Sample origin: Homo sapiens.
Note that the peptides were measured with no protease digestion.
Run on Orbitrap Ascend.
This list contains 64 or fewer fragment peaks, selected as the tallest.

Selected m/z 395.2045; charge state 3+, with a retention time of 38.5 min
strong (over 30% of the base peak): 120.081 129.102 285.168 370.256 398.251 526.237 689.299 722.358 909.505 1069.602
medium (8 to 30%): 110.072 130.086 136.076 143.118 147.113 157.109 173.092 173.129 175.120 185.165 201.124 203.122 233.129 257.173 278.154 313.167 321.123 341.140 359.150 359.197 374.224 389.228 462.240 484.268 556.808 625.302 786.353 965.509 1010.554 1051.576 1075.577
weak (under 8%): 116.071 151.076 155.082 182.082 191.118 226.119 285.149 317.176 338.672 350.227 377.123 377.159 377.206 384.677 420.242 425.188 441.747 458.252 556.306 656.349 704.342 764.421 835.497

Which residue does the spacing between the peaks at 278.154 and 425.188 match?
They sit 147.034 apart, and that matches methionine (M) with oxidation (residue mass 147.035).

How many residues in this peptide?
Number of residues: 9.

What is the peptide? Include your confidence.
RQIPYTM[Oxidation]MK
Match probability: 0.95
Close rivals: RQIPYTMM[Oxidation]K 0.05
The peaks do not settle the modification site.

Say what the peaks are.
129.102: y1-H2O+
130.086: y1-NH3+
136.076: imm. Y
147.113: y1+
191.118: b3-NH3++
257.173: a2+
278.154: y2+
285.168: b2+
370.256: a3+
384.677: y6-H2O++
398.251: b3+
425.188: y3+
462.240: y4-CH4SO+
526.237: y4+
625.302: y5-CH4SO+
689.299: y5+
722.358: y6-CH4SO+
786.353: y6+

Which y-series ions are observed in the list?
y1, y2, y3, y4, y5 and y6.

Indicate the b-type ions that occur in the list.
b2 and b3.

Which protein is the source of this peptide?
Solute carrier family 25 member 3 (SLC25A3, Q00325), residues 226 to 234.